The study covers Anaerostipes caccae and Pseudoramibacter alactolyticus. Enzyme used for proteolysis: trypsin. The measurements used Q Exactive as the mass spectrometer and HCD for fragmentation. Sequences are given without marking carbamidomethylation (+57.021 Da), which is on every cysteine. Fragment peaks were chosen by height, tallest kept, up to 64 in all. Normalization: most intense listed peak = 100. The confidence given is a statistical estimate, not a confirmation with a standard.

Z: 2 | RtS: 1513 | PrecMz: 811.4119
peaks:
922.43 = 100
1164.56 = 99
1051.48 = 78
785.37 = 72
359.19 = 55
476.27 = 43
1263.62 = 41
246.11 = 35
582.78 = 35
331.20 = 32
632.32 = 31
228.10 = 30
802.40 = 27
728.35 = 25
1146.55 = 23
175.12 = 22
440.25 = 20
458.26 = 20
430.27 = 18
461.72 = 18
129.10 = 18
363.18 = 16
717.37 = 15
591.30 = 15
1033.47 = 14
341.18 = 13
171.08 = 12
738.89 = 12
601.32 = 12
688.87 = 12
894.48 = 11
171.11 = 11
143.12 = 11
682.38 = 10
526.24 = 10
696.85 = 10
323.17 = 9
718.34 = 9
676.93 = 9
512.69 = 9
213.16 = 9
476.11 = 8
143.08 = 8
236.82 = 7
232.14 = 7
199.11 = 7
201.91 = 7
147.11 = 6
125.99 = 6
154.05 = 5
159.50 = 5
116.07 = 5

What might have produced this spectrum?
1. STGLVLEHGHDLMGR (very strong)

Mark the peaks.
143.12 -> internal GL-CO, 171.08 -> b2-H2O+, 171.11 -> internal GL, 175.12 -> y1+, 213.16 -> internal LV, 228.10 -> b3-H2O+, 232.14 -> y2+, 246.11 -> b3+, 331.20 -> a4+, 341.18 -> b4-H2O+, 359.19 -> b4+, 363.18 -> y3+, 430.27 -> a5+, 440.25 -> b5-H2O+, 458.26 -> b5+, 461.72 -> y8++, 476.27 -> y4+, 526.24 -> y9++, 582.78 -> y10++, 591.30 -> y5+, 632.32 -> y11++, 682.38 -> b7-H2O+, 688.87 -> y12++, 717.37 -> y13++, 728.35 -> y6+, 785.37 -> y7+, 802.40 -> parent-H2O++, 894.48 -> b9+, 922.43 -> y8+, 1033.47 -> y9-H2O+, 1051.48 -> y9+, 1146.55 -> b11+, 1164.56 -> y10+, 1263.62 -> y11+

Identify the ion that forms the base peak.
For m/z 922.43, the assignment is y8+: the last 8 residues (HGHDLMGR), charge 1+.

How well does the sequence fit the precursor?
m/z calculated: 811.4094. Resulting error: +3.1 ppm.

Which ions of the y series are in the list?
y1, y2, y3, y4, y5, y6, y7, y8, y9, y10, y11, y12 and y13.